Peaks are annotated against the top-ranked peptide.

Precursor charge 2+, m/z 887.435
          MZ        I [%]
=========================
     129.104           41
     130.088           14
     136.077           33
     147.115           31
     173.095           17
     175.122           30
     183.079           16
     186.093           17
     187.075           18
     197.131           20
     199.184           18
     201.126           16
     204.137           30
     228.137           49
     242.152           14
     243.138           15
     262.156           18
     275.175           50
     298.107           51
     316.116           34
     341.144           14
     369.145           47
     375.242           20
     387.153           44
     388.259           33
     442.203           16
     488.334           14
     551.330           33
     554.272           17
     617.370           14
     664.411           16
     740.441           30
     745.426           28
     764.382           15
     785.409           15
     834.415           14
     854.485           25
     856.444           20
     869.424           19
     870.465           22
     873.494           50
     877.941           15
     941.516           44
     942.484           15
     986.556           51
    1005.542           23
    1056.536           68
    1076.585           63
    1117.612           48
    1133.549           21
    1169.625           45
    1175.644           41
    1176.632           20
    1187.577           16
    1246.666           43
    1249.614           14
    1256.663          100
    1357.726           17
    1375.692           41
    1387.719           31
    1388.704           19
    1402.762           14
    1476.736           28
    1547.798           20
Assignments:
y1-H2O	129.104
y1-NH3	130.088
imm Y	136.077
y1	147.115
a2	173.095
b2-H2O	183.079
y2	204.137
IAG internal	242.152
y3	275.175
b3-H2O	298.107
b3	316.116
b4-H2O	369.145
b4	387.153
y4	388.259
y5	551.330
y6	664.411
y9	941.516
y10	1056.536
y11	1169.625
y12	1256.663
y13	1387.719
Matches:
  EADAMSLDGGYLYIAGK (near certain, 99%)
Mods: none | Molecular formula: C78H120N18O27S | Theoretical neutral mass: 1772.8291 Da | Intensity explained: 43% | Bonds covered: 12 of 16 | Protein's organism: Bos taurus | Observed mass: 1772.855 Da | Residues the ladder does not order: E1-D3, G9-Y11

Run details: The sample originates from Homo sapiens. Recorded for this sample: strain: HK-2; material: cells; treatment: sodium oxalate. Proteolytic enzyme: trypsin. Instrument = Q Exactive; fragmentation = HCD.